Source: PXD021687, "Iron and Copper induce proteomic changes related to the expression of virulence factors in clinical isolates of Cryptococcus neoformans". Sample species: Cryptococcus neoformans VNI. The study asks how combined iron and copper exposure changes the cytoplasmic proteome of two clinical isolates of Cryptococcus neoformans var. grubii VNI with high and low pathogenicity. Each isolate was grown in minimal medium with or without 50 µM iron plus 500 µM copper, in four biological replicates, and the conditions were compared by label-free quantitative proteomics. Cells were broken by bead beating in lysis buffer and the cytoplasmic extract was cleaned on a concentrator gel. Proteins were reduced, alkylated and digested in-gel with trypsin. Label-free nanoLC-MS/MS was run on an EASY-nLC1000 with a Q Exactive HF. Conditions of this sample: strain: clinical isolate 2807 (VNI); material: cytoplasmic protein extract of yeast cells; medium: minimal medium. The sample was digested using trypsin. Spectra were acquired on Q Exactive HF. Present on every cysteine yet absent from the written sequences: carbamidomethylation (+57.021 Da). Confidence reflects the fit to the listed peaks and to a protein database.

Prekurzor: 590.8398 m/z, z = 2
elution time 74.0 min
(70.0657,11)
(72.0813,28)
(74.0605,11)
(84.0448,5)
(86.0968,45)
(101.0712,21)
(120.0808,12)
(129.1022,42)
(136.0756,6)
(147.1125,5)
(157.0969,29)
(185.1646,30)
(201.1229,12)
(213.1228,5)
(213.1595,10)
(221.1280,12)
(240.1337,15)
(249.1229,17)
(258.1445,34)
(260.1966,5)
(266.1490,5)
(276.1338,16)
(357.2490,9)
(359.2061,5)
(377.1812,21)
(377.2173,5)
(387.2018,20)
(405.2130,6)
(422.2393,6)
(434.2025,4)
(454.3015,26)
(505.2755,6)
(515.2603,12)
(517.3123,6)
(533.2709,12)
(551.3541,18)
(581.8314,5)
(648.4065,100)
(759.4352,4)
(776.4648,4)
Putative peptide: GVTFQPPPPKL
Certainty: very strong
Modified residues: none | Mass error: -0.1 ppm | Matched intensity: 88% | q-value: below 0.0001 | Species: Cryptococcus neoformans
Fragment ions:
imm(P) 70.0657
imm(V) 72.0813
imm(T) 74.0605
imm(Q-NH3) 84.0448
imm(L/I) 86.0968
imm(Q) 101.0712
imm(F) 120.0808
a2 129.1022
b2 157.0969
internal VT 201.1229
internal TF-CO 221.1280
b3-H2O 240.1337
internal TF 249.1229
b3 258.1445
y2 260.1966
internal FQ 276.1338
y3 357.2490
internal TFQ 377.1812
a4 377.2173
b4-H2O 387.2018
b4 405.2130
y4 454.3015
a5 505.2755
b5-H2O 515.2603
internal PPPPK 517.3123
b5 533.2709
y5 551.3541
precursor-H2O²⁺ 581.8314
y6 648.4065
y7-NH3 759.4352
y7 776.4648